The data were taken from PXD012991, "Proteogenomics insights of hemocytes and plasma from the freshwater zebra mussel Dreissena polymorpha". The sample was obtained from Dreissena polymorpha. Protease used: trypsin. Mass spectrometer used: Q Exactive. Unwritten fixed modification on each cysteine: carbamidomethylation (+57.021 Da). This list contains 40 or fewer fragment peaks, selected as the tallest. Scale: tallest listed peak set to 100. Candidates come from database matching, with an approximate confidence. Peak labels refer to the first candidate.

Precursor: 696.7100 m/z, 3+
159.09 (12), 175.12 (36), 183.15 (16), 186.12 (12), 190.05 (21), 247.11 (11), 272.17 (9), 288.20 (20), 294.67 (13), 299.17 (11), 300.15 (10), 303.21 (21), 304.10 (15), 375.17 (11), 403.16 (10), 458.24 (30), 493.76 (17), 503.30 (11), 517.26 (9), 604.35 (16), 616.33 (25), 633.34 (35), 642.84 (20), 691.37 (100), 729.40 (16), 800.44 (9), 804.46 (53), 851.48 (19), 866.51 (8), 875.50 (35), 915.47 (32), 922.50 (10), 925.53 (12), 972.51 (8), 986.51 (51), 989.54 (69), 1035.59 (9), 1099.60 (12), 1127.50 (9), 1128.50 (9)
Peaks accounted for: 175.12 y(1); 303.21 y(2); 503.30 y(4); 604.35 y(5); 691.37 y(6); 804.46 y(7); 875.50 y(8); 989.54 y(9); 517.26 b(4); 616.33 b(5); 729.40 b(6); 800.44 b(7); 915.47 b(8); 458.24 b(8)²⁺; 986.51 b(9); 493.76 b(9)²⁺; 1099.60 b(10); 642.84 b(12)²⁺; 972.51 y(9)-NH3; 300.15 b(5)-NH3²⁺; 851.48 b(8)-CH4SO; 299.17 int ALN
Candidate: VRM(+15.99)NVLADALNAISTAEKR (prob. 0.99)
Monoisotopic mass: 2087.1157 Da; Species: Dreissena polymorpha; Precursor neutral mass: 2087.108 Da; Stretches of unproven order: V1-N4, A16-E17